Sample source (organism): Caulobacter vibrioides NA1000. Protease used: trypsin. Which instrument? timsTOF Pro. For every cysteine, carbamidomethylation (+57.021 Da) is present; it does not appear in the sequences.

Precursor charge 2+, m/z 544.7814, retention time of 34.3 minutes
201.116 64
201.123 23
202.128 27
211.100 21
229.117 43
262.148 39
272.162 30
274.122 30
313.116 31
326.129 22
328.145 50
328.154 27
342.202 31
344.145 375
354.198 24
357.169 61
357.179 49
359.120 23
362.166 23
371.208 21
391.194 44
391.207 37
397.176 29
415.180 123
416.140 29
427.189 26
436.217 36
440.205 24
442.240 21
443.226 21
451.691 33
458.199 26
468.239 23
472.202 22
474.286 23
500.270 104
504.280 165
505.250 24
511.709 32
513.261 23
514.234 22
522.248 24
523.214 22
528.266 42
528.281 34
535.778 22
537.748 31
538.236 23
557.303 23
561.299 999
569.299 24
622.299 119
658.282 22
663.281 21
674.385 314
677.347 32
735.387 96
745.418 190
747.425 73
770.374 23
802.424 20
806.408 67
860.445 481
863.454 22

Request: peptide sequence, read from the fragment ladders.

A neutral mass of 1087.548 Da follows from the precursor at m/z 544.7814 with charge 2+.

y series, C-terminal end first, starting from the mass of water plus a proton (19.018):
y2 262.148: +243.130 = a gap that may be D + K, or R + S (this step gives no order)
y3 391.194: +129.046 = E
y4 504.280: +113.086 = L/I
y5 561.299: +57.019 = G
y6 674.385: +113.086 = L/I
y7 745.418: +71.033 = A
y8 860.445: +115.027 = D
The whole peptide (MH+) lies 228.11 above the last y ion, matching a gap that may be D + L/I, or E + V, or M + P (this step gives no order)

b ladder, read from the N-terminal end, beginning with a proton (1.007):
b2 229.117: +228.110 = a gap that may be D + L/I, or E + V, or M + P (this step gives no order)
b3 344.145: +115.028 = D
b4 415.180: +71.035 = A
b5 528.266: +113.086 = L/I

Sequence with mass gaps: <228.110>DALGLE<243.130>. L stands for leucine or isoleucine, which have the same mass.

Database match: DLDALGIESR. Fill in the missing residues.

228.110 Da is DL, whose residues add up to 228.111.
243.130 Da is SR, whose residues add up to 243.133.
The whole peptide comes to 1087.551 Da, against 1087.548 measured.

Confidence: 99%
What each peak is: {"y2": 262.148, "y3": 391.194, "y4": 504.280, "y5": 561.299, "y6": 674.385, "y7": 745.418, "y8": 860.445, "b2": 229.117, "b3": 344.145, "b4": 415.180, "b5": 528.266, "b3-H2O": 326.129, "b4-H2O": 397.176, "a2": 201.123, "a5": 500.270, "precursor-H2O^2": 535.778, "internal-DALG": 357.179}